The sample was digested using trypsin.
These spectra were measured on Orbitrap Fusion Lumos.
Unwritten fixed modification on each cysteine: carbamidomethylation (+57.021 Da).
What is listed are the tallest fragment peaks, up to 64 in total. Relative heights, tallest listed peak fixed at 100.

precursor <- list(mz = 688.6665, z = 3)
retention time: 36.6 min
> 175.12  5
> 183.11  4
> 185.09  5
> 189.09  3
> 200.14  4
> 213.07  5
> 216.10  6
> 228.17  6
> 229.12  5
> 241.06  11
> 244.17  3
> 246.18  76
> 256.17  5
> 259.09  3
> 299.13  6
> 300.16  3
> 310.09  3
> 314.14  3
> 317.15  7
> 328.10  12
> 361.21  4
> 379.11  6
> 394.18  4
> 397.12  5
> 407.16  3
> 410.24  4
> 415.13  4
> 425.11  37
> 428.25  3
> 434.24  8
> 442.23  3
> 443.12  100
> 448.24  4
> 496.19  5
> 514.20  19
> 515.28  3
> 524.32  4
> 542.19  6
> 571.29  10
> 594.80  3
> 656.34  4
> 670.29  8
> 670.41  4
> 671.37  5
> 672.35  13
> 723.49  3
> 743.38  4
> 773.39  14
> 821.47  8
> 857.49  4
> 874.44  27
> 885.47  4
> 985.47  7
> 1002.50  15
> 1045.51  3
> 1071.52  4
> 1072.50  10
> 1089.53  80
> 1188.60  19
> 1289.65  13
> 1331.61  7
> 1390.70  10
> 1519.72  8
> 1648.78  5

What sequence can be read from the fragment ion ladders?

A precursor at m/z 688.6665 with charge 3+ means a neutral mass of 2062.978 Da.

y-ion series, C-terminus onward, starting at 19.018 (water plus a proton):
y1 175.12: +156.10 = R
y? 434.24: +259.12 = maybe K + M; order not shown
y? 571.29: +137.05 = H
y? 672.35: +101.06 = T
y? 773.39: +101.04 = T
y? 874.44: +101.05 = T
y? 1002.50: +128.06 = Q
y? 1089.53: +87.03 = S
y? 1188.60: +99.07 = V
y? 1289.65: +101.05 = T
y? 1390.70: +101.05 = T
y? 1648.78: +258.08 = tentatively E + E
Taking the last y ion from MH+ leaves 415.20 = residues left unassigned

b series, N-terminal end first, starting from the mass of a proton (1.007):
b2 189.09: +188.08 = maybe S + T; order not shown
b3 317.15: +128.06 = Q

From b 317.15, y 1648.78 and the neutral mass: 99.06 = V

Combined: [gap 188.08]QV[gap 258.08]TTVSQTTTH[gap 259.12]R. These steps give only the mass of each gap.

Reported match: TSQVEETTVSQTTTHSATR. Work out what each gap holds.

- TS: calculated 188.080, observed 188.08
- EE: calculated 258.085, observed 258.08
- SAT: calculated 259.117, observed 259.12
Total: 2062.977 Da calculated, 2062.978 Da from the precursor.

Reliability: 99%
Peak annotations: 175.12 [y1+], 189.09 [b2+], 299.13 [b3-H2O+], 317.15 [b3+], 434.24 [y4+], 571.29 [y5+], 594.80 [y11++], 672.35 [y6+], 773.39 [y7+], 874.44 [y8+], 985.47 [y9-NH3+], 1002.50 [y9+], 1071.52 [y10-H2O+], 1072.50 [y10-NH3+], 1089.53 [y10+], 1188.60 [y11+], 1289.65 [y12+], 1390.70 [y13+], 1519.72 [y14+], 1648.78 [y15+]